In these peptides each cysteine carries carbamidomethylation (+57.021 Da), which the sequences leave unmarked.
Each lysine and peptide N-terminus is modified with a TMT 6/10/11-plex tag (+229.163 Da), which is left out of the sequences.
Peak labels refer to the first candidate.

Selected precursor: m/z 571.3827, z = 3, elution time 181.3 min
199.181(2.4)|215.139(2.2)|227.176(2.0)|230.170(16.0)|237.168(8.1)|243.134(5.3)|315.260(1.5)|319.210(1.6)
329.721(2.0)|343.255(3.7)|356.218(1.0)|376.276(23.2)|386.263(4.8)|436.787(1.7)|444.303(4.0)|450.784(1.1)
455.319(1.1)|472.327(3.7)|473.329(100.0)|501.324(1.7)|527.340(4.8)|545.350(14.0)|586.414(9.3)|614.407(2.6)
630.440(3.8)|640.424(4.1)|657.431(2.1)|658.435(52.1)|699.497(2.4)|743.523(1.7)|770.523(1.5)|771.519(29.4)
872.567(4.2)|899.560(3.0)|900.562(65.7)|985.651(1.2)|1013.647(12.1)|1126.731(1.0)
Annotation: 473.329 y2; 900.562 b6; 658.435 b4; 771.519 b5; 376.276 y1; 230.170 whole tag; 545.350 b3; 1013.647 b7; 586.414 y3; 237.168 y2 2+; 243.134 internal IE; 527.340 b3-H2O; 872.567 a6; 640.424 b4-H2O; 444.303 b2; 630.440 a4; 343.255 b1; 699.497 y4; 199.181 internal LI-CO; 215.139 internal TL; 227.176 internal LI; 743.523 a5; 315.260 a1; 985.651 a7; 455.319 y2-H2O; 1126.731 b8; 356.218 internal LIE
Proposed peptide: LTTLIELLLPK
How sure: firm, 99%
Alternative assignments: none
Calculated monoisotopic mass: 1711.1265 Da
Measured neutral mass: 1711.126 Da
Order taken from the database: none

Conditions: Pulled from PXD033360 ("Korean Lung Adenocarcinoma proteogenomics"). Source species: Homo sapiens. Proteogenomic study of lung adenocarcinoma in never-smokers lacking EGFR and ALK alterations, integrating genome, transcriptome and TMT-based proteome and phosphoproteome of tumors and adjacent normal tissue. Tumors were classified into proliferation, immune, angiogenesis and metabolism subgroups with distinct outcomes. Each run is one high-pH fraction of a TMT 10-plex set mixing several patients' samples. Sample conditions: material: lung tissue; clinical group: never-smoker lung adenocarcinoma without EGFR or ALK alteration; extract: tryptic peptides, high-pH reversed-phase fraction, global proteome; fraction: 20. Enzymatic digestion was performed using trypsin. Peptides were fragmented with HCD and the spectra were recorded on Q Exactive.